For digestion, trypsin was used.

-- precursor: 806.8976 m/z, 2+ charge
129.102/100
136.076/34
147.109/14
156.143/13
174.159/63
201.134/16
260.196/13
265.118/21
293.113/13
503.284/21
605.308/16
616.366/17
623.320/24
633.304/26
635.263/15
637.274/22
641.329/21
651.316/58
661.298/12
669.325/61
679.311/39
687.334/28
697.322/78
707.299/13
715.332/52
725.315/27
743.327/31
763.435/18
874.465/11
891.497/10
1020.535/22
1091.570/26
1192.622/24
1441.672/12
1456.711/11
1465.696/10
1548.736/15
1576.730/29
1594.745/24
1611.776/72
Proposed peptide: YEQTAEQFLGADIK (confident)
PTMs: none
Calculated mass: 1611.7781 Da
Precursor mass error: +1.6 ppm
Backbone bonds with an ion: 9 of 13
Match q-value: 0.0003
Order taken from the database: Y1-E2, G10-D12, I13-K14
Peak identities:
129.102,y1-H2O
136.076,imm Y
260.196,y2
265.118,a2
293.113,b2
503.284,y5
616.366,y6
763.435,y7
874.465,y8-NH3
891.497,y8
1020.535,y9
1091.570,y10
1192.622,y11